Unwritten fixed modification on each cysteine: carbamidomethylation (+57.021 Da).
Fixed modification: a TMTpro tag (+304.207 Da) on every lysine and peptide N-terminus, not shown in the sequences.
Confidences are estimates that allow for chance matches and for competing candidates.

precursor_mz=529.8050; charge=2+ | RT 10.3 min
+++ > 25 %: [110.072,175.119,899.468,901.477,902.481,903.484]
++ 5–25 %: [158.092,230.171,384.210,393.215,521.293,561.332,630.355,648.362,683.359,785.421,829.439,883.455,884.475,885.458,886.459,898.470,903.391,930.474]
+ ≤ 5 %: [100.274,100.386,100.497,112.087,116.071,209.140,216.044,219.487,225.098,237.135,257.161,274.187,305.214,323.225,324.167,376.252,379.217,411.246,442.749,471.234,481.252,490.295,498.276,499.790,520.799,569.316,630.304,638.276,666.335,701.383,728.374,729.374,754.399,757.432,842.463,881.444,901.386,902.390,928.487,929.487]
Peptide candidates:
1. ANASHVR, 99%
PTMs: only the fixed ones
Formula: C38[13C]7H76N14[15N]2O13
Precursor mass error: +0.1 ppm
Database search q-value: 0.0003
Precursor neutral mass: 1057.595 Da
Residues whose order the peaks leave open: none
Assigned peaks: imm(H) at 110.072, imm(R-NH3) at 112.087, y(1)-NH3 at 158.092, y(1) at 175.119, y(2)-NH3 at 257.161, y(2) at 274.187, tag ion at 305.214, int. SHV at 324.167, b(1) at 376.252, b(5)-H2O 2+ at 384.210, b(5) 2+ at 393.215, y(3) at 411.246, b(6) 2+ at 442.749, y(4)-NH3 at 481.252, b(2) at 490.295, y(4) at 498.276, parent-H2O 2+ at 520.799, parent-NH3 2+ at 521.293, b(3) at 561.332, y(5) at 569.316, b(4)-H2O at 630.355, b(4) at 648.362, y(6)-NH3 at 666.335, y(6) at 683.359, a(5) at 757.432, b(5) at 785.421

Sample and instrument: The origin of the sample is Arabidopsis thaliana. Nine-day-old seedlings were lysed in SDT buffer, digested with trypsin by FASP, and 100 µg peptides per sample were TMT-labelled. The pooled peptides were fractionated and analysed by LC-MS/MS on a Q Exactive HF. Sample details: material: seedlings; medium: MS solid medium. Protease used: trypsin. Note that the data were acquired on Q Exactive HF with HCD fragmentation.